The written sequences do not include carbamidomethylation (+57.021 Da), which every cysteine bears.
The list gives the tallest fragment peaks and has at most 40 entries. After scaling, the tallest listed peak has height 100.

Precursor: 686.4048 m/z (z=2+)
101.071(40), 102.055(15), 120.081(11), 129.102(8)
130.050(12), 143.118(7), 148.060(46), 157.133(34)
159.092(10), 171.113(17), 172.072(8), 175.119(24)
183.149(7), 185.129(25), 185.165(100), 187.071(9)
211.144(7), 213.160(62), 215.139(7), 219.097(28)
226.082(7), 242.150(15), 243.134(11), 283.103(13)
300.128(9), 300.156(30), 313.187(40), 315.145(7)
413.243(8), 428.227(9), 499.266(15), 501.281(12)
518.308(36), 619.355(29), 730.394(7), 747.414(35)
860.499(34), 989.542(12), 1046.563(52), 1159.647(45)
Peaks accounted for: 175.119 y1 +R, 518.308 y4 +PFV, 619.355 y5 +T, 747.414 y6 +Q, 860.499 y7 +L, 989.542 y8 +E, 1046.563 y9 +G, 1159.647 y10 +L, 213.160 b2 +LV, 501.281 y4-17, 730.394 y6-17, 185.165 a2, 143.118 internal LG-28, 171.113 internal LG, 187.071 internal GE, 215.139 internal EL-28, 242.150 internal LQ, 243.134 internal EL, 300.156 internal LGE, 101.071 imm. Q, 102.055 imm. E, 120.081 imm. F
Candidate: LVLGELQTPFVR (0.99)
Calculated monoisotopic mass: 1370.7922 Da | Intensity explained: 68% | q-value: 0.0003 | Neutral mass: 1370.795 Da

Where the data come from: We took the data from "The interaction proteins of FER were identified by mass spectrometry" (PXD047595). Species: Arabidopsis thaliana. The sample: genotype: FER-GFP transgenic; treatment: FER-GFP pull-down. Proteins were proteolysed with trypsin. Data were collected with HCD fragmentation on Q Exactive Plus.